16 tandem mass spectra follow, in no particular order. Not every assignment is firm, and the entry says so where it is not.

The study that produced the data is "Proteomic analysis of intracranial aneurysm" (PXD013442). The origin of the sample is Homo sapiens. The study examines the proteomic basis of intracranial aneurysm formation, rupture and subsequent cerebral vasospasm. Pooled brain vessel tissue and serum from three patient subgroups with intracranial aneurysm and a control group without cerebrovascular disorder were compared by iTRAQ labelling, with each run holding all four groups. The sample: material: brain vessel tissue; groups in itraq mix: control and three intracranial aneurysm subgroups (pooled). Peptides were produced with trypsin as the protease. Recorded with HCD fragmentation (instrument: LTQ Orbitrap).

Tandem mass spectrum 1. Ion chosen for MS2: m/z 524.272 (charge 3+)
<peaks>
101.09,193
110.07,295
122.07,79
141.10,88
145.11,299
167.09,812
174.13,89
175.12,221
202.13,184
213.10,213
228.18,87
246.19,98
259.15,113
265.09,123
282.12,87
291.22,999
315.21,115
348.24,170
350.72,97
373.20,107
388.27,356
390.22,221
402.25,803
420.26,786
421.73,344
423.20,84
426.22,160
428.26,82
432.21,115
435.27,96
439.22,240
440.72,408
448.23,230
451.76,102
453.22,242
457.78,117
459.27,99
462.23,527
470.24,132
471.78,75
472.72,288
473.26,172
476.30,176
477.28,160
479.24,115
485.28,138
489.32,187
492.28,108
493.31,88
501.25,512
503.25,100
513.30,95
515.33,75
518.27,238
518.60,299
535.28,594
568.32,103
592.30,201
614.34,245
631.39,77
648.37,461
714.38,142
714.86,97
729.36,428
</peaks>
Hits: {"(+144.10)-NNQIDH(+57.02)IDEK(+144.10)": "75%"}
Peak identities:
m/z 291.22: y1 +K(+144.10)
m/z 420.26: y2 +E
m/z 535.28: y3 +D
m/z 648.37: y4 +I
m/z 421.73: y5^2 +H(+57.02)
m/z 479.24: y6^2 +D
m/z 259.15: b1 +(+144.10)-N
m/z 373.20: b2 +N
m/z 501.25: b3 +Q
m/z 614.34: b4 +I
m/z 729.36: b5 +D
m/z 462.23: b6^2 +H(+57.02)
m/z 402.25: y2-H2O
m/z 470.24: y6-H2O^2
m/z 453.22: b6-H2O^2
m/z 473.26: a3
m/z 518.27: parent-H2O^3
m/z 518.60: parent-NH3^3
m/z 423.20: internal-IDH(+57.02)
m/z 110.07: imm H
m/z 145.11: whole tag

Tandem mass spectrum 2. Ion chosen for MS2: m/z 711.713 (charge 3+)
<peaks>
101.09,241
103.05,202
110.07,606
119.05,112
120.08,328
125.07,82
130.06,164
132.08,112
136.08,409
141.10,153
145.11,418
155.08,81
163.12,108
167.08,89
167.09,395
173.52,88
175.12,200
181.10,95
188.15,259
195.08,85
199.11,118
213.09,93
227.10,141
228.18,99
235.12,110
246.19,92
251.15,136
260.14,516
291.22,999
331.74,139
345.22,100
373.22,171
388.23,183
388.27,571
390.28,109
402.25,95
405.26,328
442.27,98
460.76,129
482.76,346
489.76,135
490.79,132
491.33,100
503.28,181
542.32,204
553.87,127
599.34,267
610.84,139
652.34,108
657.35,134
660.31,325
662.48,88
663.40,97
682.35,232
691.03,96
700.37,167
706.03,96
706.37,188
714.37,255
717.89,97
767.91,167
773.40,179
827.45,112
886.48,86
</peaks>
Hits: {"(+144.10)-DLPETLNELHLDH(+57.02)NK(+144.10)": "65%"}
Peak identities:
m/z 291.22: y1 +K(+144.10)
m/z 405.26: y2 +N
m/z 599.34: y3 +H(+57.02)
m/z 714.37: y4 +D
m/z 827.45: y5 +L
m/z 482.76: y6^2 +H
m/z 260.14: b1 +(+144.10)-D
m/z 373.22: b2 +L
m/z 700.37: b5 +PET
m/z 767.91: b12^2
m/z 388.23: y2-NH3
m/z 652.34: y9-NH3^2
m/z 682.35: b5-H2O
m/z 345.22: a2
m/z 706.03: parent-NH3^3
m/z 110.07: imm H
m/z 145.11: whole tag
m/z 706.37: parent-NH3^3 isotope

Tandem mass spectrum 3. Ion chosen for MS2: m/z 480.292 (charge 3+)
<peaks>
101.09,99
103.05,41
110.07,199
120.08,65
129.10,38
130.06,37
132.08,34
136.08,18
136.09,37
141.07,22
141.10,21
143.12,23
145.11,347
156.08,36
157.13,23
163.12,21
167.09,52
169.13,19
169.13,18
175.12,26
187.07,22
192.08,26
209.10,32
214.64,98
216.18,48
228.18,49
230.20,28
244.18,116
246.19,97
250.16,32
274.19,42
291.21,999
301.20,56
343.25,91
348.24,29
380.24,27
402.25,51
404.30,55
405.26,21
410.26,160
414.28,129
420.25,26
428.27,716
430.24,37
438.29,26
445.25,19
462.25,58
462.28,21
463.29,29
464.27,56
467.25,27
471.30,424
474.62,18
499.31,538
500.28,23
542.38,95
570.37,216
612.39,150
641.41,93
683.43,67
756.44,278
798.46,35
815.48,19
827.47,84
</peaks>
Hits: {"(+144.10)-VVAGVAN(+0.98)ALAHK(+144.10)": "99%"}
Mods: an iTRAQ 4-plex tag on the N-terminus, deamidation on N7 and an iTRAQ 4-plex tag on K12
Bond coverage: 11 of 11
Peak identities:
m/z 291.21: y1 +K(+144.10)
m/z 428.27: y2 +H
m/z 214.64: y2^2
m/z 499.31: y3 +A
m/z 250.16: y3^2
m/z 612.39: y4 +L
m/z 683.43: y5 +A
m/z 798.46: y6 +N(+0.98)
m/z 244.18: b1 +(+144.10)-V
m/z 343.25: b2 +V
m/z 414.28: b3 +A
m/z 471.30: b4 +G
m/z 570.37: b5 +V
m/z 641.41: b6 +A
m/z 756.44: b7 +N(+0.98)
m/z 827.47: b8 +A
m/z 274.19: y1-NH3
m/z 410.26: y2-H2O
m/z 216.18: a1
m/z 542.38: a5
m/z 474.62: parent-NH3^3
m/z 187.07: internal-AN(+0.98)
m/z 209.10: internal-AH
m/z 110.07: imm H
m/z 145.11: whole tag

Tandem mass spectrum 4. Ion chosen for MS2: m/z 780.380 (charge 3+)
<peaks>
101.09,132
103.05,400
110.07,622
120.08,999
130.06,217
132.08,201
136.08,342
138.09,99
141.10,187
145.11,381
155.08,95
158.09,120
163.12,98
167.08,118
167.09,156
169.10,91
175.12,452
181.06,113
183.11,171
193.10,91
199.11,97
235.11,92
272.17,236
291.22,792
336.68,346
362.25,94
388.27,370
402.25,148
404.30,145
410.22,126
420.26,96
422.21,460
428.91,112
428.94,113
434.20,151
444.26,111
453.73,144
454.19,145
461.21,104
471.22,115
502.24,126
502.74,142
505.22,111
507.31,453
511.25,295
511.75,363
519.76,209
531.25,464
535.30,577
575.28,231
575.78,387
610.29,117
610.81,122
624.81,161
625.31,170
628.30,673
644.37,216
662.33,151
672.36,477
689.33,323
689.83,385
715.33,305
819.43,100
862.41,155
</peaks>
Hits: {"(+144.10)-YGGLHFSDQVEVFSPPGSDR as its M+1 isotope": "99%"}
Mods: an iTRAQ 4-plex tag on the N-terminus
Bond coverage: 15 of 19
From protein: Collagen alpha-2(VI) chain (COL6A2, P12110)
Protein positions: 96-115
Peak identities:
m/z 175.12: y1 +R
m/z 434.20: y4 +GSD
m/z 531.25: y5 +P
m/z 628.30: y6 +P
m/z 715.33: y7 +S
m/z 862.41: y8 +F
m/z 422.21: b3 +(+144.10)-YGG
m/z 535.30: b4 +L
m/z 672.36: b5 +H
m/z 336.68: b5^2
m/z 819.43: b6 +F
m/z 410.22: b6^2
m/z 453.73: b7^2 +S
m/z 511.25: b8^2 +D
m/z 575.28: b9^2 +Q
m/z 624.81: b10^2 +V
m/z 689.33: b11^2 +E
m/z 158.09: y1-NH3
m/z 610.29: y6-H2O
m/z 502.24: b8-H2O^2
m/z 507.31: a4
m/z 644.37: a5
m/z 155.08: internal-PG
m/z 235.11: internal-FS
m/z 454.19: internal-PPGSD
m/z 110.07: imm H
m/z 120.08: imm F
m/z 136.08: imm Y
m/z 145.11: whole tag
m/z 502.74: b8-H2O^2 isotope
m/z 511.75: b8^2 isotope
m/z 575.78: b9^2 isotope
m/z 625.31: b10^2 isotope
m/z 689.83: b11^2 isotope

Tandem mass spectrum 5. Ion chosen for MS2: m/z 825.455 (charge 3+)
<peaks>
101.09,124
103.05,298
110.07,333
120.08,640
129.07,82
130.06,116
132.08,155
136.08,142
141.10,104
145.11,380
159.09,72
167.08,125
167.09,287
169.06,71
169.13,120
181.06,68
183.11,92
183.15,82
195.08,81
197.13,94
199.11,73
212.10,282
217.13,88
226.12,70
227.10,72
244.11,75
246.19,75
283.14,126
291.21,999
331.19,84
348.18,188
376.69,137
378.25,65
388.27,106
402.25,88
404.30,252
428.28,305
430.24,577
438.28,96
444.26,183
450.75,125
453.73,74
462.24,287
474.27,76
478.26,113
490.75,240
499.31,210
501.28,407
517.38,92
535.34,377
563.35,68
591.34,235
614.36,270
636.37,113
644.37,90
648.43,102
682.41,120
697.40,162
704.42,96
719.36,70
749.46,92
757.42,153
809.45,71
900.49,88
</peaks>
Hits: {"(+144.10)-WFLLEQPEIQVAH(+57.02)FPFK(+144.10)": "70%"}
Peak identities:
m/z 291.21: y1 +K(+144.10)
m/z 438.28: y2 +F
m/z 535.34: y3 +P
m/z 682.41: y4 +F
m/z 474.27: y6^2 +AH(+57.02)
m/z 644.37: y9^2 +IQV
m/z 757.42: y11^2 +PE
m/z 331.19: b1 +(+144.10)-W
m/z 478.26: b2 +F
m/z 591.34: b3 +L
m/z 704.42: b4 +L
m/z 563.35: a3
m/z 110.07: imm H
m/z 120.08: imm F
m/z 159.09: imm W
m/z 145.11: whole tag

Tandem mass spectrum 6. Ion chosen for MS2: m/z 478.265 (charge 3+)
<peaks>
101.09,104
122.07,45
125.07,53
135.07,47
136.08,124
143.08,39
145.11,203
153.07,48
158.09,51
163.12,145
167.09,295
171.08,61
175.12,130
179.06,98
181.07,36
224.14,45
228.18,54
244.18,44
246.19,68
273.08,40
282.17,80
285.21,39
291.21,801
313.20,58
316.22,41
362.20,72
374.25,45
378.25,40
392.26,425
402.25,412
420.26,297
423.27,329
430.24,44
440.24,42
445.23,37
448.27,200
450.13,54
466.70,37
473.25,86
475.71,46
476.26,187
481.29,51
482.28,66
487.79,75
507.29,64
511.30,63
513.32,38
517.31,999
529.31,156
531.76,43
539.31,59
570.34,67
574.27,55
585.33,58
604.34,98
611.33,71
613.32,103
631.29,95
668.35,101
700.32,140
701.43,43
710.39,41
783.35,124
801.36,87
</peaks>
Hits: not identified

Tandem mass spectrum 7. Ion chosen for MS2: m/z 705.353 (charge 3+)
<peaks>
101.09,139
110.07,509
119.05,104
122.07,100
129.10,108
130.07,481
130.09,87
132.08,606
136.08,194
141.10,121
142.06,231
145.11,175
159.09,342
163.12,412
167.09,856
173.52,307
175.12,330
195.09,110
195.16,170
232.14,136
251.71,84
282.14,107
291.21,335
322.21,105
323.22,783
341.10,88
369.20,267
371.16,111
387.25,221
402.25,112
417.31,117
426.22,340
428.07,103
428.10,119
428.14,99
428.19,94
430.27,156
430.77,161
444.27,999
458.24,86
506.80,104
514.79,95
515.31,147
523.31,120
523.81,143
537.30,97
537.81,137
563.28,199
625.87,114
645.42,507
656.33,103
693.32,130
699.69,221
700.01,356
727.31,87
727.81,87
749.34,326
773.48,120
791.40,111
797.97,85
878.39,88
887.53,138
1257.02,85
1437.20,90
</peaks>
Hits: {"(+144.10)-K(+144.10)IDQNWYEGEH(+57.02)HGR": "40%", "(+144.10)-K(+144.10)IDQNWYEGEHH(+57.02)GR": "35%"}
These differ only in where the modification sits.
Peak identities for the first candidate:
m/z 175.12: y1 +R
m/z 232.14: y2 +G
m/z 369.20: y3 +H
m/z 563.28: y4 +H(+57.02)
m/z 282.14: y4^2
m/z 749.34: y6 +GE
m/z 878.39: y7 +E
m/z 417.31: b1 +(+144.10)-K(+144.10)
m/z 645.42: b3 +ID
m/z 323.22: b3^2
m/z 773.48: b4 +Q
m/z 387.25: b4^2
m/z 887.53: b5 +N
m/z 444.27: b5^2
m/z 537.30: b6^2 +W
m/z 699.69: parent-NH3^3
m/z 167.09: internal-HG-CO
m/z 195.09: internal-HG
m/z 110.07: imm H
m/z 136.08: imm Y
m/z 159.09: imm W
m/z 145.11: whole tag

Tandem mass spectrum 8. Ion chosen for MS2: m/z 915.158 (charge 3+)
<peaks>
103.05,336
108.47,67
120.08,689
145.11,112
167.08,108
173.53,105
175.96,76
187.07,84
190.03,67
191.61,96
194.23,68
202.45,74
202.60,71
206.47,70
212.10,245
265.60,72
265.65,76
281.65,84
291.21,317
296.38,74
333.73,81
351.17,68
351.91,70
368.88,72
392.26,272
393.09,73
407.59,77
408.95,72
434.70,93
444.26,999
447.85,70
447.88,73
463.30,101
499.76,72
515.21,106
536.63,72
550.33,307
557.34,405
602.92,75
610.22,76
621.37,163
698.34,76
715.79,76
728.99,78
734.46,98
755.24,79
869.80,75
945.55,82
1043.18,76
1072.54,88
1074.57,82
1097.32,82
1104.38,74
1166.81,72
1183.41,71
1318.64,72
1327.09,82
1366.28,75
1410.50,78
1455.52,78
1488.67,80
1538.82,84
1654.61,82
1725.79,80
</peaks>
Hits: {"(+144.10)-ALDLPSSGEGLAFFTFPNIASATK(+144.10) as its M+1 isotope": "90%"}
Mods: an iTRAQ 4-plex tag on the N-terminus and an iTRAQ 4-plex tag on K24
Bond coverage: 9 of 23
From protein: Heme oxygenase 1 (HMOX1, P09601)
Protein positions: 154-177
Peak identities:
m/z 291.21: y1 +K(+144.10)
m/z 392.26: y2 +T
m/z 463.30: y3 +A
m/z 550.33: y4 +S
m/z 621.37: y5 +A
m/z 734.46: y6 +I
m/z 945.55: y8 +PN
m/z 444.26: b3 +(+144.10)-ALD
m/z 557.34: b4 +L
m/z 187.07: internal-GE
m/z 212.10: internal-PN
m/z 515.21: internal-PSSGEG
m/z 120.08: imm F
m/z 145.11: whole tag

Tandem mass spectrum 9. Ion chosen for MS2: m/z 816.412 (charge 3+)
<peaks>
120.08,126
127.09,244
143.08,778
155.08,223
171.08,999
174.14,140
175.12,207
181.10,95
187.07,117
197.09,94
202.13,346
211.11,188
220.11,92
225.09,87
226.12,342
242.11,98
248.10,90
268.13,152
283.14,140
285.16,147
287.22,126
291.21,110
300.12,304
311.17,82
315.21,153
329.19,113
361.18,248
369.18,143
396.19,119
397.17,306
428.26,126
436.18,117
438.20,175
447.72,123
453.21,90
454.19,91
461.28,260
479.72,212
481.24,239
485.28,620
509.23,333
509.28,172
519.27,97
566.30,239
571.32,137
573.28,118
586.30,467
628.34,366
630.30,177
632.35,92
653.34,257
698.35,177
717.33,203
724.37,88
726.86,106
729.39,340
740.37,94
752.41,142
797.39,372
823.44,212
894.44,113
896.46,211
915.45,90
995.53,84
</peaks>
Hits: {"(+144.10)-TGP(+15.99)P(+15.99)GPGGVVGPQGPTGETGPIGER": "65%", "(+144.10)-TGPP(+15.99)GP(+15.99)GGVVGPQGPTGETGPIGER": "5%"}
These differ only in where the modification sits.
Peak identities for the first candidate:
m/z 175.12: y1 +R
m/z 361.18: y3 +GE
m/z 181.10: y3^2
m/z 571.32: y5 +PI
m/z 628.34: y6 +G
m/z 729.39: y7 +T
m/z 915.45: y9 +GE
m/z 698.35: y14^2
m/z 726.86: y15^2 +G
m/z 586.30: b5
m/z 740.37: b7 +PG
m/z 797.39: b8 +G
m/z 896.46: b9 +V
m/z 995.53: b10 +V
m/z 268.13: internal-P(+15.99)GP
m/z 283.14: internal-GPQ
m/z 311.17: internal-PGGV
m/z 438.20: internal-P(+15.99)P(+15.99)GPG
m/z 481.24: internal-PQGPT

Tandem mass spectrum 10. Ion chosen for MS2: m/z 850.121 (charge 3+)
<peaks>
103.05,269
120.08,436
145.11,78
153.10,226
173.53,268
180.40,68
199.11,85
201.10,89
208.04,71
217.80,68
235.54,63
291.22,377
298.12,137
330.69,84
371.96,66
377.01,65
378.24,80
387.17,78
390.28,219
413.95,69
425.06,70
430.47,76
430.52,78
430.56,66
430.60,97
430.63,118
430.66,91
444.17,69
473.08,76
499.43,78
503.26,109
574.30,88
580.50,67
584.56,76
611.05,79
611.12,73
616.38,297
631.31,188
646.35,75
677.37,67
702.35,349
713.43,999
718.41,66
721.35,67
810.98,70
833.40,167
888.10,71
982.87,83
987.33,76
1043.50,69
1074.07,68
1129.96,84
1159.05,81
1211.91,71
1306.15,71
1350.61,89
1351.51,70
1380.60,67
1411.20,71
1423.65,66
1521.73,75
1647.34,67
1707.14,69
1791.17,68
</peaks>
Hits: {"(+144.10)-GTEAAGAMFLEAIPMSIPPEVK(+144.10) as its M+1 isotope": "90%"}
Mods: an iTRAQ 4-plex tag on the N-terminus and an iTRAQ 4-plex tag on K22
Bond coverage: 9 of 21
From protein: Alpha-1-antitrypsin (SERPINA1, P01009)
Protein positions: 368-389
Peak identities:
m/z 291.22: y1 +K(+144.10)
m/z 390.28: y2 +V
m/z 616.38: y4 +PE
m/z 713.43: y5 +P
m/z 503.26: b4
m/z 574.30: b5 +A
m/z 631.31: b6 +G
m/z 702.35: b7 +A
m/z 833.40: b8 +M
m/z 120.08: imm F
m/z 145.11: whole tag

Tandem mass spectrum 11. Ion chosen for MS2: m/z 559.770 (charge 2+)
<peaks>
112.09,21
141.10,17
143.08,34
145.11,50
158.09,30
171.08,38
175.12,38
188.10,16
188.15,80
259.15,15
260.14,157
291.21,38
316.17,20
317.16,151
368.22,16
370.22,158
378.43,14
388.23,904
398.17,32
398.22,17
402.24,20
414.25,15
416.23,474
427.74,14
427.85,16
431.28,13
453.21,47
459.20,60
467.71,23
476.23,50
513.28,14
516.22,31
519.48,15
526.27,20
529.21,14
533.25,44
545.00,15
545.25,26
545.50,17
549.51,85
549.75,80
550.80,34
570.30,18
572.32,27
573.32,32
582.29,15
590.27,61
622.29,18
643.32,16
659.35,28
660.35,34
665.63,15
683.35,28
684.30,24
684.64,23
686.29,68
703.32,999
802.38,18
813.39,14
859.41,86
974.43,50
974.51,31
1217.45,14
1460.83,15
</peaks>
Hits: {"(+144.10)-DGVP(+15.99)GGP(+15.99)GMR": "75%"}
Peak identities:
m/z 175.12: y1 +R
m/z 476.23: y4 +P(+15.99)GM
m/z 533.25: y5 +G
m/z 590.27: y6 +G
m/z 703.32: y7 +P(+15.99)
m/z 802.38: y8 +V
m/z 859.41: y9 +G
m/z 260.14: b1 +(+144.10)-D
m/z 317.16: b2 +G
m/z 416.23: b3 +V
m/z 643.32: b6 +P(+15.99)GG
m/z 813.39: b8 +P(+15.99)G
m/z 158.09: y1-NH3
m/z 459.20: y4-NH3
m/z 516.22: y5-NH3
m/z 686.29: y7-NH3
m/z 398.22: b3-H2O
m/z 388.23: a3
m/z 143.08: internal-P(+15.99)G-CO
m/z 171.08: internal-P(+15.99)G
m/z 398.17: internal-P(+15.99)GGP(+15.99)G
m/z 529.21: internal-P(+15.99)GGP(+15.99)GM
m/z 112.09: imm R-NH3
m/z 145.11: whole tag

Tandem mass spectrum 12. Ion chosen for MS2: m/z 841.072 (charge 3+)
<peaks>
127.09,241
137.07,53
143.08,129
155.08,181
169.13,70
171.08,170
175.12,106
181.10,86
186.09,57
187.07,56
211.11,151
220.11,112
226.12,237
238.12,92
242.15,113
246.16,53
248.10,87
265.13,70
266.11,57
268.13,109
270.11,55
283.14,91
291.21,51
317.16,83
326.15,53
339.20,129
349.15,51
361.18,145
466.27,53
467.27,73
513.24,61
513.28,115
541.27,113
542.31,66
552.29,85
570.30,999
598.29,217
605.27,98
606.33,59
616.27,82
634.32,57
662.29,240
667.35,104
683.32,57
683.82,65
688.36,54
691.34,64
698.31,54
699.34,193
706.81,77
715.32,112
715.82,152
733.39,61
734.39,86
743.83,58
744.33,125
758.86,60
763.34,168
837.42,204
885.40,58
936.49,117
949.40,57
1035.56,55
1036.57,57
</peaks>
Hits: {"(+144.10)-TGPP(+15.99)GPP(+15.99)GVVGPQGPTGETGPM(+15.99)GER": "40%", "(+144.10)-TGPP(+15.99)GPP(+15.99)GVVGPQGPTGETGP(+15.99)MGER": "30%"}
These differ only in where the modification sits.
Peak identities for the first candidate:
m/z 175.12: y1 +R
m/z 361.18: y3 +GE
m/z 181.10: y3^2
m/z 605.27: y5 +PM(+15.99)
m/z 662.29: y6 +G
m/z 763.34: y7 +T
m/z 949.40: y9 +GE
m/z 715.32: y14^2
m/z 743.83: y15^2 +G
m/z 246.16: b1 +(+144.10)-T
m/z 513.28: b4 +GPP(+15.99)
m/z 570.30: b5 +G
m/z 667.35: b6 +P
m/z 837.42: b8 +P(+15.99)G
m/z 936.49: b9 +V
m/z 1035.56: b10 +V
m/z 541.27: y5-CH4SO
m/z 598.29: y6-CH4SO
m/z 699.34: y7-CH4SO
m/z 885.40: y9-CH4SO
m/z 683.32: y14-CH4SO^2
m/z 706.81: y14-NH3^2
m/z 552.29: b5-H2O
m/z 542.31: a5
m/z 268.13: internal-GPP(+15.99)
m/z 283.14: internal-GPQ
m/z 466.27: internal-PP(+15.99)GVV
m/z 683.82: y14-CH4SO^2 isotope
m/z 715.82: y14^2 isotope
m/z 1036.57: b10 isotope

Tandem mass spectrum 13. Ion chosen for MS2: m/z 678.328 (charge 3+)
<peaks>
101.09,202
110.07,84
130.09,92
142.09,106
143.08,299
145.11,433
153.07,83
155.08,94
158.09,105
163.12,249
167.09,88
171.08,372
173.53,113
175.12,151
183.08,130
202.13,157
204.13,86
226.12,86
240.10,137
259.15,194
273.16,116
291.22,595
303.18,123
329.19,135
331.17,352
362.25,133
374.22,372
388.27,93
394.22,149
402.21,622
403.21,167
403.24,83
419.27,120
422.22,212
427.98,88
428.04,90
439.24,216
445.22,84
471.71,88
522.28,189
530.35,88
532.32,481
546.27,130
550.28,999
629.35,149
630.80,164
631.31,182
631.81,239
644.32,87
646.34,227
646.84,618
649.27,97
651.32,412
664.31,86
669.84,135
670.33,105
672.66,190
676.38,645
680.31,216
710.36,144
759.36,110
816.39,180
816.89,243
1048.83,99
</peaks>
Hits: {"(+144.10)-EGAP(+15.99)GAEGSP(+15.99)GRDGSP(+15.99)GAK(+144.10)": "35%"}
Peak identities:
m/z 291.22: y1 +K(+144.10)
m/z 362.25: y2 +A
m/z 419.27: y3 +G
m/z 532.32: y4 +P(+15.99)
m/z 676.38: y6 +GS
m/z 816.39: y16^2
m/z 331.17: b2 +(+144.10)-EG
m/z 402.21: b3 +A
m/z 303.18: a2
m/z 374.22: a3
m/z 672.66: parent-NH3^3
m/z 145.11: whole tag
m/z 816.89: y16^2 isotope

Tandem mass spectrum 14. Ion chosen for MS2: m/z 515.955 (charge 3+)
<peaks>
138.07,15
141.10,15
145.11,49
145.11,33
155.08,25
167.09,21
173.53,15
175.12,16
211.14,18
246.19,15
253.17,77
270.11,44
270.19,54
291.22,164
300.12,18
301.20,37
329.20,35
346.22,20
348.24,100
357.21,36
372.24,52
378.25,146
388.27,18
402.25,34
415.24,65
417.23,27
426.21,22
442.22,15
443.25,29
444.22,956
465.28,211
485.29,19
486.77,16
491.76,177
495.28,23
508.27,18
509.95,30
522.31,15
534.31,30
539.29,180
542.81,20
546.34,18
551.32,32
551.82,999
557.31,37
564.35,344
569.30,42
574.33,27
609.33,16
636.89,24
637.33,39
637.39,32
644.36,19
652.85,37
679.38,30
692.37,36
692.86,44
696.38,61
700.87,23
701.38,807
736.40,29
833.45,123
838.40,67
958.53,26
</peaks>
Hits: {"(+144.10)-PSDLRPGDVSSK(+144.10)": "99%"}
Mods: an iTRAQ 4-plex tag on the N-terminus and an iTRAQ 4-plex tag on K12
Bond coverage: 11 of 11
From protein: Caldesmon (CALD1, Q05682)
Protein positions: 764-775
Peak identities:
m/z 291.22: y1 +K(+144.10)
m/z 378.25: y2 +S
m/z 465.28: y3 +S
m/z 564.35: y4 +V
m/z 679.38: y5 +D
m/z 736.40: y6 +G
m/z 833.45: y7 +P
m/z 417.23: y7^2
m/z 495.28: y8^2 +R
m/z 551.82: y9^2 +L
m/z 609.33: y10^2 +D
m/z 652.85: y11^2 +S
m/z 329.20: b2 +(+144.10)-PS
m/z 444.22: b3 +D
m/z 557.31: b4 +L
m/z 357.21: b5^2 +R
m/z 491.76: b8^2 +PGD
m/z 546.34: y4-H2O
m/z 486.77: y8-NH3^2
m/z 542.81: y9-H2O^2
m/z 426.21: b3-H2O
m/z 539.29: b4-H2O
m/z 696.38: b5-NH3
m/z 301.20: a2
m/z 509.95: parent-H2O^3
m/z 155.08: internal-PG
m/z 270.11: internal-PGD
m/z 270.19: internal-LR

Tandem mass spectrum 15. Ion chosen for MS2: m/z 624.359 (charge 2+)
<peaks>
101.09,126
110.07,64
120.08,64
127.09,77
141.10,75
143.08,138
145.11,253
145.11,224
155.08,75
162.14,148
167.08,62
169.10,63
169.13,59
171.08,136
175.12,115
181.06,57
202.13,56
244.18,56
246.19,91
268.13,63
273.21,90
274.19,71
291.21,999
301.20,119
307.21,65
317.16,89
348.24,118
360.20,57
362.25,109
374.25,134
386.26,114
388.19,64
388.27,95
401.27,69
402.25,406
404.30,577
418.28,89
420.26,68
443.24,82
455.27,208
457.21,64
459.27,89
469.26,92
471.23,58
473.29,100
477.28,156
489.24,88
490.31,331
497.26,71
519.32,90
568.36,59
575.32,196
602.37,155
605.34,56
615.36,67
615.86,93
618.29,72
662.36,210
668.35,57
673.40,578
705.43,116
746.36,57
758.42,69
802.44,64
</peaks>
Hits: {"(+144.10)-VAASIGN(+0.98)AQK(+144.10)": "99%"}
Mods: an iTRAQ 4-plex tag on the N-terminus, deamidation on N7 and an iTRAQ 4-plex tag on K10
Bond coverage: 7 of 9
From protein: PDZ and LIM domain protein 1 (PDLIM1, O00151)
Protein positions: 247-256
Peak identities:
m/z 291.21: y1 +K(+144.10)
m/z 490.31: y3 +AQ
m/z 605.34: y4 +N(+0.98)
m/z 662.36: y5 +G
m/z 244.18: b1 +(+144.10)-V
m/z 386.26: b3 +AA
m/z 473.29: b4 +S
m/z 758.42: b7 +IGN(+0.98)
m/z 273.21: y1-H2O
m/z 274.19: y1-NH3
m/z 401.27: y2-H2O
m/z 402.25: y2-NH3
m/z 455.27: b4-H2O
m/z 568.36: b5-H2O
m/z 615.36: parent-H2O^2
m/z 615.86: parent-NH3^2

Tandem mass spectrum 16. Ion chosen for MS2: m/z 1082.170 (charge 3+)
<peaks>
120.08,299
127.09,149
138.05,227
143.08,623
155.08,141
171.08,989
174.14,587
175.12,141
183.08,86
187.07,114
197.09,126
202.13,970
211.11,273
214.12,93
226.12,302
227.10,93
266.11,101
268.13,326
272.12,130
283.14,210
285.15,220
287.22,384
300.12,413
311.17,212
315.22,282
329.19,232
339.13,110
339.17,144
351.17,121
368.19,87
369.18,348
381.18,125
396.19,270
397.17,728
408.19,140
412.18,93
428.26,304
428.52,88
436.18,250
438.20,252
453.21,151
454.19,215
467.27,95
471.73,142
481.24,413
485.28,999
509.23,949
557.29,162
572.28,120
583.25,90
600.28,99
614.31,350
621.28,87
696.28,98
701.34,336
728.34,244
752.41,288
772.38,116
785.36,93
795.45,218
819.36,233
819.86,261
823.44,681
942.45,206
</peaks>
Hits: {"(+144.10)-GLP(+15.99)GPP(+15.99)GAP(+15.99)GPQGFQGP(+15.99)PGEP(+15.99)GEP(+15.99)GASGPMGPR": "20%", "(+144.10)-GLP(+15.99)GP(+15.99)PGAP(+15.99)GPQGFQGPP(+15.99)GEP(+15.99)GEP(+15.99)GASGPMGPR": "20%"}
These differ only in where the modification sits.
Peak identities for the first candidate:
m/z 175.12: y1 +R
m/z 329.19: y3 +GP
m/z 557.29: y5 +PM
m/z 614.31: y6 +G
m/z 701.34: y7 +S
m/z 772.38: y8 +A
m/z 942.45: y10 +P(+15.99)G
m/z 471.73: y10^2
m/z 621.28: y13^2 +P(+15.99)GE
m/z 819.36: y17^2
m/z 202.13: b1 +(+144.10)-G
m/z 315.22: b2 +L
m/z 428.26: b3 +P(+15.99)
m/z 485.28: b4 +G
m/z 752.41: b7 +PP(+15.99)G
m/z 823.44: b8 +A
m/z 467.27: b4-H2O
m/z 174.14: a1
m/z 287.22: a2
m/z 795.45: a8
m/z 268.13: internal-P(+15.99)GP
m/z 283.14: internal-GPQ
m/z 300.12: internal-GEP(+15.99)
m/z 339.17: internal-PP(+15.99)GA
m/z 381.18: internal-P(+15.99)GPP(+15.99)
m/z 396.19: internal-P(+15.99)GPQ
m/z 397.17: internal-P(+15.99)PGE
m/z 412.18: internal-P(+15.99)GAP(+15.99)G
m/z 438.20: internal-P(+15.99)GPP(+15.99)G
m/z 453.21: internal-P(+15.99)GPQG
m/z 454.19: internal-PGEP(+15.99)G
m/z 509.23: internal-P(+15.99)GPP(+15.99)GA
m/z 600.28: internal-P(+15.99)GPQGF
m/z 120.08: imm F
m/z 819.86: y17^2 isotope